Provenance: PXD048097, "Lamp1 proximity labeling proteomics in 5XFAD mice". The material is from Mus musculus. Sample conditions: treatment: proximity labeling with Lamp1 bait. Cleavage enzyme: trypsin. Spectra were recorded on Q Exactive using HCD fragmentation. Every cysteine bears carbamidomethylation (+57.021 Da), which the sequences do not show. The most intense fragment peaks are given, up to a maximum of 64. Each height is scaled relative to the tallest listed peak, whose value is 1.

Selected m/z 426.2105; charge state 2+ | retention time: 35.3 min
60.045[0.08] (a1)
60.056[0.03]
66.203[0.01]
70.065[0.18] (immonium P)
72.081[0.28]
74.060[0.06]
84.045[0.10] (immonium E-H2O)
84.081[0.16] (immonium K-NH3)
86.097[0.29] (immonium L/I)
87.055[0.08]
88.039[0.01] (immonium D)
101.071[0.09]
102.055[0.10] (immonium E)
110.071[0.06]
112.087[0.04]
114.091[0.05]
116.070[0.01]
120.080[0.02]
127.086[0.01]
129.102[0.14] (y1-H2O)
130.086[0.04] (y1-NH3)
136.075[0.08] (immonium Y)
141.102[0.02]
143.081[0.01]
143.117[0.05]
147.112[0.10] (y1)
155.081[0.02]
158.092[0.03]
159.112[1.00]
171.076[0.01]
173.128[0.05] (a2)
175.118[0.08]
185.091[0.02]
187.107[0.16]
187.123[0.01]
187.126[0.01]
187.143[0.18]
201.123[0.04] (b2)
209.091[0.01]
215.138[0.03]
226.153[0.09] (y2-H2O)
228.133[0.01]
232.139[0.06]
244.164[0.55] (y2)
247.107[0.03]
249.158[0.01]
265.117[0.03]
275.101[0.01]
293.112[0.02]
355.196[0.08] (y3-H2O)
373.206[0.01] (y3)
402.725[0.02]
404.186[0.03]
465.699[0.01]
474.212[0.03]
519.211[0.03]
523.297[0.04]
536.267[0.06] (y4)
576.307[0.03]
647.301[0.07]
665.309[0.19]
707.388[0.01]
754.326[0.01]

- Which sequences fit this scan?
  - SLDYEPK: 98%

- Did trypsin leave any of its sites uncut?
  No, none.